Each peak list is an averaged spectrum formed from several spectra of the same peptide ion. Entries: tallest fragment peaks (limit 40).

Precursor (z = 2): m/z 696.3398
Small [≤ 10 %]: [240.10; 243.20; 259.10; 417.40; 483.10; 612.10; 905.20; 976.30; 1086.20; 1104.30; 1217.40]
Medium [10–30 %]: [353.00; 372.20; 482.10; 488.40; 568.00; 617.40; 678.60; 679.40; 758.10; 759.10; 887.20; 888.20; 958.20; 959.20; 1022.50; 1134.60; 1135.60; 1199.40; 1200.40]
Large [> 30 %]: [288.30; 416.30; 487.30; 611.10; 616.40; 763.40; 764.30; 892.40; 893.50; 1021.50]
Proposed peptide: QELEQM(ox)EVELK, probability 99%
Molecular formula: C58H98N14O23S; Calculated mass: 1390.6650 Da; Share of listed intensity explained: 31%
Annotation: 240.10 (b2-H2O); 243.20 (y2-NH3); 372.20 (y3-NH3); 482.10 (b4-H2O); 568.00 (y9++); 617.40 (y5); 892.40 (y7); 893.50 (y7 M+1); 1021.50 (y8); 1022.50 (y8 M+1); 1134.60 (y9); 1135.60 (y9 M+1)

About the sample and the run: Sample source (organism): Rattus norvegicus. Fragment ions were generated by CID. Fragment masses are of low resolution, good to about 0.5 m/z.